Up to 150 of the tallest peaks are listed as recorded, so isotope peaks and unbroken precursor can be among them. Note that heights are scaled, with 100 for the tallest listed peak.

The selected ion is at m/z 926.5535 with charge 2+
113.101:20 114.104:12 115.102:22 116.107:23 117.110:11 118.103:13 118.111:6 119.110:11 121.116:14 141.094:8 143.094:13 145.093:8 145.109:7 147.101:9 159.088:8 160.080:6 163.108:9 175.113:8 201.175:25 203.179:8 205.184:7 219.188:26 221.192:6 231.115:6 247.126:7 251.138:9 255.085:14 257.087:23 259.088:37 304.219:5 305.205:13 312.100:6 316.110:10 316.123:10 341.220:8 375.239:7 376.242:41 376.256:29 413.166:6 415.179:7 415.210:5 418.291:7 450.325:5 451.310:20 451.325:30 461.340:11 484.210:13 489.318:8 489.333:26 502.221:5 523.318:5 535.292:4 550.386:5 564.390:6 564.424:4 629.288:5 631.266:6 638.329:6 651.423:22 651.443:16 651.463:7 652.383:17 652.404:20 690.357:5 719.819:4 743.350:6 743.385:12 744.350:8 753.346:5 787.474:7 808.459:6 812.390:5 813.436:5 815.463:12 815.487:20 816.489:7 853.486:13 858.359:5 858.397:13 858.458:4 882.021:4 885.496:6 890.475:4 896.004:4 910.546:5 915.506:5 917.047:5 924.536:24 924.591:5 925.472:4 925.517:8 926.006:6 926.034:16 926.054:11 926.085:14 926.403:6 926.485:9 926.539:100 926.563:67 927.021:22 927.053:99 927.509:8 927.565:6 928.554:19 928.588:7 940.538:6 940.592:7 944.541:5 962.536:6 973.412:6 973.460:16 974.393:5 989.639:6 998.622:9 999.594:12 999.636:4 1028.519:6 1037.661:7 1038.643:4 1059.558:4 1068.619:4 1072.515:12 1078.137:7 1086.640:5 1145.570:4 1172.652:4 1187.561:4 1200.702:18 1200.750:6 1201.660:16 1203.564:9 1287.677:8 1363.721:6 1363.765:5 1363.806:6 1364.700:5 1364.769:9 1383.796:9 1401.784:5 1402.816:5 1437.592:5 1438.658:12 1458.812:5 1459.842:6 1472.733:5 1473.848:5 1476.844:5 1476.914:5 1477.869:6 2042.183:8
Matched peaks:
  451.325 y1
  651.443 y3
  853.486 y5
  924.536 y6
  1200.702 y8
  1363.721 y9
  1476.844 y10
  376.256 b1
  489.333 b2
  652.404 b3
  815.463 b4
  928.554 b5
  999.594 b6
  1086.640 b7
  1201.660 b8
  1401.784 b10
  1458.812 y10-H2O
  1459.842 y10-NH3
  910.546 b5-H2O
  1068.619 b7-H2O
  461.340 a2
  787.474 a4
  114.104 reporter ion
  115.102 reporter ion
  116.107 reporter ion
  117.110 reporter ion
  118.103 reporter ion
  118.111 reporter ion
  119.110 reporter ion
  121.116 reporter ion
Match: (itraq8)-AIYYLASDSLK(itraq8) [0.99]
Elemental formula: C72[13C]14H138N18[15N]2O24 | Calculated mass: 1851.0603 Da | Error: +17.3 ppm | Cleavages seen: 9 of 10

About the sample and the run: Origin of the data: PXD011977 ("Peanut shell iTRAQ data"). Sample origin: Arachis hypogaea. Digestion protease: trypsin. Analysis was carried out on TripleTOF 5600.